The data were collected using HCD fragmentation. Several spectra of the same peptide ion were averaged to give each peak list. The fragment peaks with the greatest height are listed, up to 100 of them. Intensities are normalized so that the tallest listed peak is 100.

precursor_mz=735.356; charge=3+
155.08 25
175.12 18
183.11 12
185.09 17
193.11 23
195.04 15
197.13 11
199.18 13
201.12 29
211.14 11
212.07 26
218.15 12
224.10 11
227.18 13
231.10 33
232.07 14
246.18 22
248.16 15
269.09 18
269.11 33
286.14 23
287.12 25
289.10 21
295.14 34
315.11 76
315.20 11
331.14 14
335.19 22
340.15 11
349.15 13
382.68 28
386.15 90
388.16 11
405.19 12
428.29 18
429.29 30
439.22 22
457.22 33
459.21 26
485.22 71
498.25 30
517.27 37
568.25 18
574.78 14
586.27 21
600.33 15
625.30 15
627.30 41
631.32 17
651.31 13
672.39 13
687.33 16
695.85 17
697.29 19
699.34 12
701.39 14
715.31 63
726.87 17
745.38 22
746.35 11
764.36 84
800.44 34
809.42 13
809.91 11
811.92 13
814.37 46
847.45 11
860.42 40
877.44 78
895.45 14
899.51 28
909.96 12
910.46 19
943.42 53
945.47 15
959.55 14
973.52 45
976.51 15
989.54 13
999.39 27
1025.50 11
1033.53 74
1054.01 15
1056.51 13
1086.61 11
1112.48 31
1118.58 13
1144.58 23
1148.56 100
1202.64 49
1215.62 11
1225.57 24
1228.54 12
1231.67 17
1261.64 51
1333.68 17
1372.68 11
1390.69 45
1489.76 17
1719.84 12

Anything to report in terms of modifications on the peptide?
Yes - carbamidomethylation on C3.

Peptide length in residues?
20 amino acid residues.

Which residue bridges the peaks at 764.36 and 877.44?
The distance between the peaks is 113.08, which fits the residue mass of leucine or isoleucine (L/I), 113.08.

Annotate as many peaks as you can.
155.08 b2
183.11 internal-VT-18
201.12 internal-VT
231.10 internal-TE
232.07 internal-C[Carbamidomethyl]A
248.16 y2
286.14 internal-IDG
287.12 a3
289.10 internal-GC[Carbamidomethyl]A
315.11 b3
331.14 internal-C[Carbamidomethyl]AV
335.19 y3
382.68 y6^2+
386.15 b4
388.16 internal-GC[Carbamidomethyl]AV
439.22 y7^2+
457.22 a5
459.21 internal-TEVE
485.22 b5
498.25 y4
517.27 y9^2+
568.25 b6-18
574.78 y10^2+
586.27 b6
627.30 y5
631.32 y11^2+
687.33 y12-17^2+
695.85 y12^2+
697.29 b7-18
715.31 b7
745.38 y13^2+
746.35 y6-18
764.36 y6
809.91 y14^2+
814.37 b8
860.42 y15^2+
877.44 y7
909.96 y16^2+
910.46 y16^2+ 13C
943.42 b9
976.51 y8
1025.50 y18^2+
1033.53 y9
1054.01 y19^2+
1056.51 b10
1148.56 y10
1228.54 b12
1261.64 y11
1372.68 y12-18
1390.69 y12
1489.76 y13
1719.84 y15

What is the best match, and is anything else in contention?
1. PGC[Carbamidomethyl]AVTEVEIDGVLHEYSTK, 99%

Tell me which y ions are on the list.
y2, y3, y4, y5, y6, y7, y8, y9, y10, y11, y12, y13, y14, y15, y16, y18 and y19.

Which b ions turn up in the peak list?
b2, b3, b4, b5, b6, b7, b8, b9, b10 and b12.